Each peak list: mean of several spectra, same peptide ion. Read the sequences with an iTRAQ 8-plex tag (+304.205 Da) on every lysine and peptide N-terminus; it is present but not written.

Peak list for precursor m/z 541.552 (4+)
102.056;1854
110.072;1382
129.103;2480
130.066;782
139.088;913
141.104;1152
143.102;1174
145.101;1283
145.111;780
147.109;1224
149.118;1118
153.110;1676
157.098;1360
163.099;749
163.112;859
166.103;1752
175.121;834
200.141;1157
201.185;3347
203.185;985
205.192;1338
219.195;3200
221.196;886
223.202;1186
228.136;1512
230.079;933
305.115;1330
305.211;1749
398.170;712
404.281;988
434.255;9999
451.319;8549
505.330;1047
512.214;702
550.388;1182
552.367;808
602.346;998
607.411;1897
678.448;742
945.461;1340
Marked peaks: 434.255 -> b1 | 451.319 -> y1 | 607.411 -> y3 | 102.056 -> imm. E | 305.211 -> cleaved tag | 228.136 -> internal AGV | 945.461 -> b6 | 550.388 -> y2 | 602.346 -> b3 | 678.448 -> y4 | 398.170 -> internal PAND | 512.214 -> internal PANDN
Matches:
- EPANDNINLEAAGVK (confidence 99%)
Elemental formula: C79[13C]14H155N25[15N]2O31 | Monoisotopic mass: 2162.1793 Da | Share of listed intensity explained: 46% | Protein: Glutathione reductase (gor, P06715) | Position in protein: 264-278

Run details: The sample is from Escherichia coli. MS2 fragmentation method: HCD.